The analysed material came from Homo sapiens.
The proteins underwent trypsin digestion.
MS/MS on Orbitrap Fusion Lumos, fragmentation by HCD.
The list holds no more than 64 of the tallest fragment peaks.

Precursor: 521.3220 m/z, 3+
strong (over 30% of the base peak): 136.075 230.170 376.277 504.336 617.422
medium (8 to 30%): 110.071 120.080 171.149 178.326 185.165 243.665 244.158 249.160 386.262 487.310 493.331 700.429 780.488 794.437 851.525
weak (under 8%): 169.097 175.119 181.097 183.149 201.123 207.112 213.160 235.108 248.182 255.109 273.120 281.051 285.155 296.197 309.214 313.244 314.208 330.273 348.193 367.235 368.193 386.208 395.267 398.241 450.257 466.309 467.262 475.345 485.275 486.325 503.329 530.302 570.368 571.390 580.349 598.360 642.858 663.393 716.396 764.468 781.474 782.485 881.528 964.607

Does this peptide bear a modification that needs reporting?
Yes, the peptide carries a TMT 6/10/11-plex tag on K12.

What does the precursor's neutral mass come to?
Mass (neutral) 1560.944 Da, computed as (m/z − 1.00728) × 3.

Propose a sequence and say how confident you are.
LVGQSIIAYLQK(+229.16) - very high, 99%

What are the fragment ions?
| m/z | ion |
|---|---|
| 136.075 | Y immonium |
| 185.165 | a2+ |
| 201.123 | SI internal |
| 207.112 | AY-CO internal |
| 213.160 | b2+ |
| 230.170 | tag ion |
| 235.108 | AY internal |
| 244.158 | y2-NH3++ |
| 255.109 | GQS-H2O internal |
| 273.120 | GQS internal |
| 285.155 | VGQ internal |
| 296.197 | SII-H2O internal |
| 309.214 | y3++ |
| 314.208 | SII internal |
| 348.193 | IAY internal |
| 376.277 | y1+ |
| 386.208 | GQSI internal |
| 398.241 | b4+ |
| 467.262 | b5-H2O+ |
| 485.275 | b5+ |
| 486.325 | y2-H2O+ |
| 487.310 | y2-NH3+ |
| 504.336 | y2+ |
| 570.368 | a6+ |
| 580.349 | b6-H2O+ |
| 598.360 | b6+ |
| 617.422 | y3+ |
| 764.468 | b8-H2O+ |
| 780.488 | y4+ |
| 782.485 | b8+ |
| 851.525 | y5+ |
| 964.607 | y6+ |

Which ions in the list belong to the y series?
y1, y2, y3, y4, y5 and y6.